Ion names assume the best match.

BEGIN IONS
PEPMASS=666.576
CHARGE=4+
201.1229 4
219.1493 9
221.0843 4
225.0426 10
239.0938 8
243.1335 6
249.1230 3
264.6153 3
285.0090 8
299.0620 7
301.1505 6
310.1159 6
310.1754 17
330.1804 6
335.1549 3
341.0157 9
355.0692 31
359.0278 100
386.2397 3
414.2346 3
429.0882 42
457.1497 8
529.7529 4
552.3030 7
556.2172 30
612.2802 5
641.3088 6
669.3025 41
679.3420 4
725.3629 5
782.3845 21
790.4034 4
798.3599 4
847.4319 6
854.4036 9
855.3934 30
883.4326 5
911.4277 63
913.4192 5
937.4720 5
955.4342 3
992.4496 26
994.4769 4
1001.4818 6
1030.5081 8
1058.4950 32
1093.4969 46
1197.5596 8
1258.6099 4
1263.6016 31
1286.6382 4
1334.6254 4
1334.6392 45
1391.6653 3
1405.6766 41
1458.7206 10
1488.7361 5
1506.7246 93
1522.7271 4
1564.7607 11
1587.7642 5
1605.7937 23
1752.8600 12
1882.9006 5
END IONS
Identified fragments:
310.1754  y2
552.3030  y4
855.3934  y7
992.4496  y8
1093.4969  y9
1263.6016  y11
1334.6392  y12
1405.6766  y13
1506.7246  y14
1605.7937  y15
1752.8600  y16
310.1159  b2
457.1497  b3
556.2172  b4
669.3025  b5
335.1549  b5++
782.3845  b6
911.4277  b7
1058.4950  b8
529.7529  b8++
1258.6099  b10
847.4319  b7-CH4SO
641.3088  a5
883.4326  a7
1030.5081  a8
201.1229  internal-VT
243.1335  internal-LE
301.1505  internal-TAAG
Possible sequences: {"DH[+57.0215]M[+15.9949]VLLEFVTAAGITHGMDELYK": "40%", "D[+57.0215]HM[+15.9949]VLLEFVTAAGITHGMDELYK": "30%", "[+57.0215]-DHM[+15.9949]VLLEFVTAAGITHGMDELYK": "5%", "something else": "25%"}
Neutral mass: 2662.275 Da

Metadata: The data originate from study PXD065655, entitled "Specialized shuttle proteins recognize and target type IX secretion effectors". Species: Flavobacterium johnsoniae. Proteins were digested with trypsin. The measurements were made on Q Exactive Plus. Note that fragments of known charge are reported as if singly charged.